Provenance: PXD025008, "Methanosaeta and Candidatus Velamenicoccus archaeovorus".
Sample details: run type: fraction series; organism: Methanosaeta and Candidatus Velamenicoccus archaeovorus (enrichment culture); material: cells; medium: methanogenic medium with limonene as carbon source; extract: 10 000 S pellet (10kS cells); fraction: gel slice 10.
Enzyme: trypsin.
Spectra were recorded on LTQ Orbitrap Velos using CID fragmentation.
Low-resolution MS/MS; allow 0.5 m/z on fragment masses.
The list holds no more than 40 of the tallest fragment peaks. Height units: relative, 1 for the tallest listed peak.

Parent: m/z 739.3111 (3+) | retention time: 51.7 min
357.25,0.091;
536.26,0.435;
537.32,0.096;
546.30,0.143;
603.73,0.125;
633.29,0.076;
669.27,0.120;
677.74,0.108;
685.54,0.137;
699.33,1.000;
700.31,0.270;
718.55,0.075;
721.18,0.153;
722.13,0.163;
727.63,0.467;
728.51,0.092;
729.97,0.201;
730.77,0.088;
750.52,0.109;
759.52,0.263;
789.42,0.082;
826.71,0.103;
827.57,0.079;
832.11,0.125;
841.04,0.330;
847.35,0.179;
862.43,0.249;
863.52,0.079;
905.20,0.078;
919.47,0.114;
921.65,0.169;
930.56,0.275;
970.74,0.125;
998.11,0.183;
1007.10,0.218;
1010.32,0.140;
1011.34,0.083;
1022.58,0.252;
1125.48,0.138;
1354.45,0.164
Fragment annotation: 536.26 y5+; 699.33 y6+ +Y; 862.43 y7+ +Y; 919.47 y8+ +G; 546.30 y10++ +GN(+0.98); 603.73 y11++ +D; 685.54 y12++ +Y; 930.56 y16++; 357.25 b4+; 847.35 b8+; 1010.32 b9+ +Y; 1125.48 b10+ +D; 1354.45 b13+ +GN(+0.98)G; 677.74 b13++; 759.52 b14++ +Y; 841.04 b15++ +Y; 1007.10 b18++ +FNA; 750.52 b14-H2O++; 905.20 b16-H2O++; 998.11 b18-H2O++; 537.32 y5+ M+1; 700.31 y6+ M+1; 863.52 y7+ M+1; 1011.34 b9+ M+1
Peptide candidates:
1. SGVLNM(+15.99)NDYDGN(+0.98)GYYFNAGK (strong)
Theoretical neutral mass: 2214.9164 Da
Error: -2.2 ppm
Intensity explained: 68%
Bonds covered: 9 of 19
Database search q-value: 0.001
Measured neutral mass: 2214.911 Da